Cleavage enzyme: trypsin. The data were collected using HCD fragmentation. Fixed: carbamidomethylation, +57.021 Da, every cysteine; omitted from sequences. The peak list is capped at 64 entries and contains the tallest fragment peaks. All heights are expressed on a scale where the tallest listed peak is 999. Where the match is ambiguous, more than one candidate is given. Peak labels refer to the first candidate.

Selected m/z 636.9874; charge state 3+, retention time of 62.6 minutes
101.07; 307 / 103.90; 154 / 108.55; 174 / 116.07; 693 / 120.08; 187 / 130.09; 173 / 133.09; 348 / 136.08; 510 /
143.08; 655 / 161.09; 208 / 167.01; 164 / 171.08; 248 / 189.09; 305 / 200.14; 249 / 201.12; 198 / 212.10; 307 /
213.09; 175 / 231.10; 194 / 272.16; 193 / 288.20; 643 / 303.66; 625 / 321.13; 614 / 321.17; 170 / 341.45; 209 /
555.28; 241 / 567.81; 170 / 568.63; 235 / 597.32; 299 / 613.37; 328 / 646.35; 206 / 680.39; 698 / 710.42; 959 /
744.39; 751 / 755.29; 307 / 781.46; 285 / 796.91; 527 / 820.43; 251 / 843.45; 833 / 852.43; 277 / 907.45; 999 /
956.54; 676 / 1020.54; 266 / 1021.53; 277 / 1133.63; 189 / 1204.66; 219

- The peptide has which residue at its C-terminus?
  Lysine (K)

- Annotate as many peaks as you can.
  597.32: y4, 744.39: y5 +F, 907.45: y6 +Y, 1020.54: y7 +L, 1133.63: y8 +L, 1204.66: y9 +A, 646.35: y10++ +S, 796.91: y13++ +TEA, 189.09: b2 +ST, 130.09: y1-NH3, 680.39: y5-CH4SO, 843.45: y6-CH4SO, 956.54: y7-CH4SO, 852.43: y14-NH3++, 171.08: b2-H2O, 161.09: a2, 272.16: int. SAL, 101.07: immonium Q, 120.08: immonium F, 136.08: immonium Y, 1021.53: y7 iso1

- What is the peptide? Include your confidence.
  * STQTEASALLYFFM[+15.9949]RK [secure]

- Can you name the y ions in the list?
  y4, y5, y6, y7, y8, y9, y10 and y13.

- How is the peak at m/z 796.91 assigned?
  The ion y13++ accounts for m/z 796.91: the last 13 residues (TEASALLYFFMRK), charge 2+.

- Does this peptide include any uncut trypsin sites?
  Count: 1. Location: after R15.